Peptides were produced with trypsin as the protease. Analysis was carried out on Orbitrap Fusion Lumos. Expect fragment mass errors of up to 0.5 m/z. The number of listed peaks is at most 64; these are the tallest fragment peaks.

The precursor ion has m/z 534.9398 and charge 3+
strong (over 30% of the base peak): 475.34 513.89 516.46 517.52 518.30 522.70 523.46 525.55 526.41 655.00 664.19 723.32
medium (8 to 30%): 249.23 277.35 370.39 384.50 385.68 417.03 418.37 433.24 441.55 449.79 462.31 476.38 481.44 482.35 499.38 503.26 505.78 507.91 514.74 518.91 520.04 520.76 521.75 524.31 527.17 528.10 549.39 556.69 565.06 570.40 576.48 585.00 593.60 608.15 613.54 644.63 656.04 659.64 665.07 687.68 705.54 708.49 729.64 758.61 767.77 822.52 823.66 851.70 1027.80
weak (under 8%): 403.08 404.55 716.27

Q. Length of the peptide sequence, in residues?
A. A total of 14 residues.

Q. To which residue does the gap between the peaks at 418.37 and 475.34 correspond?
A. Between the peaks lies a gap of 56.97, matching glycine (G), for which the residue mass is 57.02.

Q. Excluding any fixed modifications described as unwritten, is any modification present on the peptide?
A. No modification to report.

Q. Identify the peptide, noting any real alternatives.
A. YILHINSGETGGWR
Chance of being right: 99%

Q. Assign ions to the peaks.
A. 418.37 -> y(3), 475.34 -> y(4), 576.48 -> y(5), 705.54 -> y(6), 482.35 -> y(9)^2, 664.19 -> y(12)^2, 277.35 -> b(2), 449.79 -> b(8)^2, 1027.80 -> b(9), 565.06 -> b(10)^2, 593.60 -> b(11)^2, 249.23 -> a(2), 476.38 -> y(4) M+1

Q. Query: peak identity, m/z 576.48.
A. m/z 576.48 = y(5); the last 5 residues (TGGWR), charge 1+.